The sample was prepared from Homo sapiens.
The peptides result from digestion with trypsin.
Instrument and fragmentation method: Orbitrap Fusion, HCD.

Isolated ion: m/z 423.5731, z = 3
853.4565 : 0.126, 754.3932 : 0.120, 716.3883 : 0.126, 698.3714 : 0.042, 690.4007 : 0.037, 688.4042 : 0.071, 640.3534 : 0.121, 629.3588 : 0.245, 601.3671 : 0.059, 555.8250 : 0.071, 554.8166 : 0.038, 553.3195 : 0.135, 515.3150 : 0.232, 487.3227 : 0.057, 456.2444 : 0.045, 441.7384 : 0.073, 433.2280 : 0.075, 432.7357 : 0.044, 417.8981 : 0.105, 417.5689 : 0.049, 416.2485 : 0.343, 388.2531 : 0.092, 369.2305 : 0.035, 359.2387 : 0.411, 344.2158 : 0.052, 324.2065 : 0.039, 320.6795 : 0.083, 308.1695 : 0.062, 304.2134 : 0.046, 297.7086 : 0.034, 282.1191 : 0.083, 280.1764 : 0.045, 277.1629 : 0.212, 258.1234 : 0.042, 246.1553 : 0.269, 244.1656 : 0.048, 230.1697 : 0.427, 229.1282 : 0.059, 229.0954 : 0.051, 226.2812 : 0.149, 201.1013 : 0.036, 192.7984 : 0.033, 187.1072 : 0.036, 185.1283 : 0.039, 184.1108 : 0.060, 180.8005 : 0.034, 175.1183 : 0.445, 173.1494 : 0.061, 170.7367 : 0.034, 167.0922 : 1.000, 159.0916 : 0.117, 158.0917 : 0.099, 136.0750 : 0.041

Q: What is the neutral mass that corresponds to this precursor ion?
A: The m/z less the proton mass (1.00728), all multiplied by 3, is 1267.697 Da.

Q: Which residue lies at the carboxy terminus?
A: The residue is arginine (R).

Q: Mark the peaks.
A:
y1-NH3	158.0917
imm(W)	159.0916
y1	175.1183
int(LA)	185.1283
y2-NH3	229.1282
cleaved tag	230.1697
y2	246.1553
y4(2+)	277.1629
int(H[+57.0215]L-CO)	280.1764
int(SH[+57.0215])	282.1191
int(H[+57.0215]L)	308.1695
y5(2+)	320.6795
y3	359.2387
a1	388.2531
b1	416.2485
parent-H2O(3+)	417.5689
parent-NH3(3+)	417.8981
a2	487.3227
b2	515.3150
y4	553.3195
a3	601.3671
b3	629.3588
y5	640.3534
b4	716.3883
y6	754.3932
y7	853.4565

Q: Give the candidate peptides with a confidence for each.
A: [+229.1629]-WVNSH[+57.0215]LAR [0.90]

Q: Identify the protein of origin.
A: Spectrin beta chain, erythrocytic (SPTB, P11277), residues 63 to 70; it is shared, with other genes numbering 3.

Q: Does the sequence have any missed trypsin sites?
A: The peptide contains none.